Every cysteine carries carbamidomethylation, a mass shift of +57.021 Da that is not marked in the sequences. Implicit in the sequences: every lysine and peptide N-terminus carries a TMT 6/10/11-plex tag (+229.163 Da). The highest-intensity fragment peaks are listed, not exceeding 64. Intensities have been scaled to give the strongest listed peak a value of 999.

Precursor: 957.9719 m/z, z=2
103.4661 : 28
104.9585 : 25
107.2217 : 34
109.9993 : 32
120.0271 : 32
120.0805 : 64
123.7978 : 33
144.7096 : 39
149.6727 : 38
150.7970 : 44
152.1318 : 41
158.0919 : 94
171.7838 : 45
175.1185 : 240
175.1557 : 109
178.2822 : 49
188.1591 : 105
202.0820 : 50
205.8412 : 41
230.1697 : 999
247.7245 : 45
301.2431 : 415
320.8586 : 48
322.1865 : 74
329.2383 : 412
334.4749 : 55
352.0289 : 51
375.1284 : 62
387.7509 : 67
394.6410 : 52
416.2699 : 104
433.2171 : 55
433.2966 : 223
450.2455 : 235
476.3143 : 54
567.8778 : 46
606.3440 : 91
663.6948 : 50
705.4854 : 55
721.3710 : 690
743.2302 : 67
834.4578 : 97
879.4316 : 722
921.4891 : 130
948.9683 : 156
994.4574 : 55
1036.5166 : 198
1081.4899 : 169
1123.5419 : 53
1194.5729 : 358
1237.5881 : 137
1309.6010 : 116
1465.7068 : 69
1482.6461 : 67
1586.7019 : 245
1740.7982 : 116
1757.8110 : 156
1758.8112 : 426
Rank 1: VSW[Trp->Kynurenin]DISDSNVEQFR
Certainty: good
Mods: oxidation to kynurenine on W3
Molecular formula: C80[13C]4H128N21[15N]O29
Monoisotopic mass: 1913.9322 Da
Precursor error: -1.5 ppm
Explained intensity: 73%
Protein's organism: Mus musculus
Residues the ladder does not order: V10-E11
Peak assignments: intact tag = 230.1697, y7 = 879.4316, b4 = 721.3710, a1 = 301.2431, b1 = 329.2383, y10 = 1194.5729, y13 = 1586.7019, y1 = 175.1185, y3 = 450.2455, b7 = 1036.5166, y9 = 1081.4899, p-H2O(2+) = 948.9683, b9 = 1237.5881, b6 = 921.4891, y11 = 1309.6010, b2 = 416.2699, b5 = 834.4578, y1-NH3 = 158.0919, b3 = 606.3440, y2 = 322.1865, b11 = 1465.7068, y12-NH3 = 1482.6461, immonium F = 120.0805, y3-NH3 = 433.2171, y8 = 994.4574, b8 = 1123.5419, int SN = 202.0820

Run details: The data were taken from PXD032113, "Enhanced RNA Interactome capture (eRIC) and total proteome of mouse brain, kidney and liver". Taxonomy: Mus musculus. The sample: strain: C57BL/6J; genotype: wild type. Digest: trypsin. Analysis was carried out on Orbitrap Fusion Lumos.